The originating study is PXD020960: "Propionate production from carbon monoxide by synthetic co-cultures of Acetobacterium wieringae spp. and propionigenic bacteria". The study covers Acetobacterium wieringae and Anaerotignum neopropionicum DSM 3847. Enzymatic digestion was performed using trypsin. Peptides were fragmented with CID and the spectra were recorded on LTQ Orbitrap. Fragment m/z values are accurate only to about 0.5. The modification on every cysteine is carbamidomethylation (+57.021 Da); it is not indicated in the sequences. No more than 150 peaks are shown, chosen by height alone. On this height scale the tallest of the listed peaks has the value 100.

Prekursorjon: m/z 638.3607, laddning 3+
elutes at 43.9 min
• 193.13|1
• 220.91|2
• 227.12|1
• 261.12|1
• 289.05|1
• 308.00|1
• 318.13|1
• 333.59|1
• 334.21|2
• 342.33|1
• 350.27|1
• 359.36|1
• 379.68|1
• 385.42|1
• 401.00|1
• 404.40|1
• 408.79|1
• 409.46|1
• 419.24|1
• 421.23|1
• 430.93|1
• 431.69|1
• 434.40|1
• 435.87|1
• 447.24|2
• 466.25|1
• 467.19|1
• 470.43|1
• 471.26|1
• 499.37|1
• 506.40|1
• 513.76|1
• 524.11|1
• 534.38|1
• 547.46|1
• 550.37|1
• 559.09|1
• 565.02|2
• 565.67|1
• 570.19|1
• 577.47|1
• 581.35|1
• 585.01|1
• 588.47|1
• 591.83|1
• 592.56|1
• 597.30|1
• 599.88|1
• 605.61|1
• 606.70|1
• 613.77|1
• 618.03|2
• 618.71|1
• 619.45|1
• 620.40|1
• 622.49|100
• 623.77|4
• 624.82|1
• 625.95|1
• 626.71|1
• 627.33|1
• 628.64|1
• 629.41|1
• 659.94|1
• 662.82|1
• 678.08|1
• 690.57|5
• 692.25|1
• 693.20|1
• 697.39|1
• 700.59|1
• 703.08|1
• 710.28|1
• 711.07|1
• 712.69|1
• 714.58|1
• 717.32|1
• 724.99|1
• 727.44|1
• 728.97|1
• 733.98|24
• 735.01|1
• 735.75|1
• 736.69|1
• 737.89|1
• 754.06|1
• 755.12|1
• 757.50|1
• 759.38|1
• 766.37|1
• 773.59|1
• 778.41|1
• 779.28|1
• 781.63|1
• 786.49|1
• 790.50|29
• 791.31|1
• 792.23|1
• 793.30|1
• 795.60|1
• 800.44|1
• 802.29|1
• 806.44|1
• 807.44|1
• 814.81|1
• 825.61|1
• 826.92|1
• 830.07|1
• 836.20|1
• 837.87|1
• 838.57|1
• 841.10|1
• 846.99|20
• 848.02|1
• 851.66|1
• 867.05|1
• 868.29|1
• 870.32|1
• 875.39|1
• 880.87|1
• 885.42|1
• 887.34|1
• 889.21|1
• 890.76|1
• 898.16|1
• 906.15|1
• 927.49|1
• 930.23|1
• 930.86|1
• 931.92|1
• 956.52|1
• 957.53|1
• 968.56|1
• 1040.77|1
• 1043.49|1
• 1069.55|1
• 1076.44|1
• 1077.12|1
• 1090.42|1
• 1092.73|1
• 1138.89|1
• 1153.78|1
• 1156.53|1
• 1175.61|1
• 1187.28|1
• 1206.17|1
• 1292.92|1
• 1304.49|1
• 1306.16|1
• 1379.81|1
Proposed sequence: GYLISPEILGLPEKLDR
Match confidence: 90%
Formula: C88H145N21O26
Calculated mass: 1912.0670 Da
Explained intensity: 35%
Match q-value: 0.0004
Ions assigned:
y12++ 690.57
y13++ +S 733.98
y14++ +I 790.50
y15++ +L 846.99
b3 +GYL 334.21